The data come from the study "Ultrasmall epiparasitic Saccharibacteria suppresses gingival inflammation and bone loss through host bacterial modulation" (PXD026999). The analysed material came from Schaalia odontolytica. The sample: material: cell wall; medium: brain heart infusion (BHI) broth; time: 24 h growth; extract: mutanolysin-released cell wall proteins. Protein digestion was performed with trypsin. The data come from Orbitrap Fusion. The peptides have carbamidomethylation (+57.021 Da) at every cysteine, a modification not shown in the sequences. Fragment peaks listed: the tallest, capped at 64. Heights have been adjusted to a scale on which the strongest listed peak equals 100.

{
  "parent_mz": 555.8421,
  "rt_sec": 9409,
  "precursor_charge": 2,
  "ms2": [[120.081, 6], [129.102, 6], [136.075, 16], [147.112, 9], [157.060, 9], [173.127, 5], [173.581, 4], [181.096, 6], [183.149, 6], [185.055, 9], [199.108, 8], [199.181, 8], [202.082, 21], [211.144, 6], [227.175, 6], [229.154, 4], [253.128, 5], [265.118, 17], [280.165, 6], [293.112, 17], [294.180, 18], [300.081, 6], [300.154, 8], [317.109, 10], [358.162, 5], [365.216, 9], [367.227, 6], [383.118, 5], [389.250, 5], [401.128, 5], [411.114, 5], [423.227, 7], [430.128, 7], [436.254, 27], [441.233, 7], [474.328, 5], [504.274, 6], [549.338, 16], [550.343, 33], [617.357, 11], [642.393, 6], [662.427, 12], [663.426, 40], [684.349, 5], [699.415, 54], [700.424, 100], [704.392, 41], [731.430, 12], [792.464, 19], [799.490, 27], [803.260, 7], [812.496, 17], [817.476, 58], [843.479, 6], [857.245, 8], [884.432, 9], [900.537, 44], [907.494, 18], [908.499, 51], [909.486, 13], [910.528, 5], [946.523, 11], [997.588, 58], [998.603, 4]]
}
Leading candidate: LPTVPETIIK, confident
Modified residues: none | Elemental formula: C52H91N11O15 | Error: +0.0 ppm | Cleavages seen: 6 of 9 | Measured neutral mass: 1109.670 Da | Specificity: one end was not made by the enzyme
Ions assigned: {"129.10": "y1-H2O", "147.11": "y1", "183.15": "a2", "211.14": "b2", "294.18": "b3-H2O", "441.23": "PETI internal", "474.33": "y4", "700.42": "y6", "799.49": "y7", "900.54": "y8", "997.59": "y9"}